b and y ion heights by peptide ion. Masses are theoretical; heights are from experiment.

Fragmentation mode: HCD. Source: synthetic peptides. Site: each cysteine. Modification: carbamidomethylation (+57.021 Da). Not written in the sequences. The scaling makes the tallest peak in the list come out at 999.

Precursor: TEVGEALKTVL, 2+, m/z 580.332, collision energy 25
231.098	999 "b2"
929.567	549 "y9"
830.498	509 "y8"
330.166	200 "b3"
132.102	170 "y1"
644.434	160 "y6"
1028.562	140 "b10"
460.313	130 "y4"
465.251	120 "b9^2+"
573.397	100 "y5"
231.170	70 "y2"
514.785	70 "b10^2+"
773.477	70 "y7"
828.446	70 "b8"
516.230	60 "b5"
700.351	60 "b7"
587.267	50 "b6"
387.187	40 "b4"
332.218	20 "y3"
414.727	20 "b8^2+"

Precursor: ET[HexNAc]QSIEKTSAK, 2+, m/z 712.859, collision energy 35
663.367	999 "y6"
534.325	949 "y5"
863.483	829 "y8"
406.230	320 "y4"
776.451	260 "y7"
147.113	230 "y1"
305.182	190 "y3"

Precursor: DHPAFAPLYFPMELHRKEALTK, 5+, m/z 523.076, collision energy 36
726.903	999 "y12^2+"
639.289	679 "b6"
484.938	579 "y12^3+"
568.251	579 "b5"
253.093	509 "b2"
421.183	340 "b4"
678.377	240 "y11^2+"
612.857	230 "y10^2+"
800.437	230 "y13^2+"
147.113	160 "y1"
881.969	160 "y14^2+"
248.160	150 "y2"
548.335	130 "y9^2+"
533.961	120 "y13^3+"
491.793	110 "y8^2+"
368.674	80 "b7^2+"
350.146	70 "b3"
432.282	60 "y4"
320.148	50 "b6^2+"
938.511	50 "y15^2+"
361.245	40 "y3"
365.893	40 "y9^3+"
658.361	40 "y16^3+"
849.425	40 "b8"
423.264	30 "y7^2+"
561.324	30 "y5"
588.315	20 "y14^3+"
845.520	20 "y7"
982.579	20 "y8"
1095.663	20 "y9"
328.198	10 "y8^3+"
452.587	10 "y11^3+"
689.419	10 "y6"

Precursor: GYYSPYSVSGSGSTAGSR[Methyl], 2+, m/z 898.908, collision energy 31
880.412	999 "y10"
1326.628	699 "y14"
1066.512	420 "y12"
663.818	350 "y14^2+"
793.380	330 "y9"
979.480	280 "y11"
384.155	160 "b3"
1229.576	140 "y13"
1413.661	130 "y15"
221.092	120 "b2"
649.326	110 "y7"
736.358	110 "y8"
471.187	100 "b4"
707.334	80 "y15^2+"
333.188	50 "y3"
189.135	30 "y1"
404.225	30 "y4"
505.273	30 "y5"
568.240	30 "b5"
592.305	30 "y6"
731.304	30 "b6"
917.404	10 "b8"

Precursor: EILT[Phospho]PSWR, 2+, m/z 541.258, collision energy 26
545.283	999 "y4"
839.381	340 "y6"
420.194	240 "y6^2+"
243.134	230 "b2"
726.297	160 "y5"
448.230	70 "y3"
175.119	60 "y1"
361.198	40 "y2"
356.218	30 "b3"

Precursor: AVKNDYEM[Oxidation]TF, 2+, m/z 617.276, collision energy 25
267.134	999 "y2"
1063.440	739 "y8"
967.419	629 "b8"
820.384	549 "b7"
166.086	500 "y1"
484.213	440 "b8^2+"
171.113	380 "b2"
534.737	280 "b9^2+"
1068.467	280 "b9"
414.169	270 "y3"
691.341	250 "b6"
528.278	200 "b5"
543.212	100 "y4"
413.251	90 "b4"
410.695	70 "b7^2+"
935.345	70 "y7"
706.275	60 "y5"
299.208	30 "b3"
581.758	30 "y9^2+"

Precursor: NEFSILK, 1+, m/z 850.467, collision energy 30
244.093	999 "b2"
391.161	913 "b3"
478.193	879 "b4"
460.313	568 "y4"
607.381	482 "y5"
260.197	465 "y2"
373.281	327 "y3"
591.277	190 "b5"
147.113	155 "y1"
704.361	86 "b6"
736.424	69 "y6"

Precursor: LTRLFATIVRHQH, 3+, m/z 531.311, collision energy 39
156.077	999 "y1"
586.369	180 "b10^2+"
676.364	100 "y5"
654.899	90 "b11^2+"
803.477	90 "b7"
718.928	80 "b12^2+"
371.240	70 "b3"
702.430	70 "b6"
215.139	50 "b2"
631.393	50 "b5"
789.448	50 "y6"
916.561	50 "b8"
577.295	40 "y4"
284.135	30 "y2"
421.194	30 "y3"
484.324	30 "b4"
890.495	30 "y7"
1015.630	30 "b9"
961.533	10 "y8"

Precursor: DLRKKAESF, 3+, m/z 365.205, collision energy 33
166.086	999 "y1"
464.764	190 "b8^2+"
385.219	180 "b3"
356.727	150 "b6^2+"
513.314	140 "b4"
433.248	130 "y7^2+"
253.118	120 "y2"
641.409	120 "b5"
321.208	110 "b5^2+"
421.248	110 "b7^2+"
229.118	40 "b2"
712.446	30 "b6"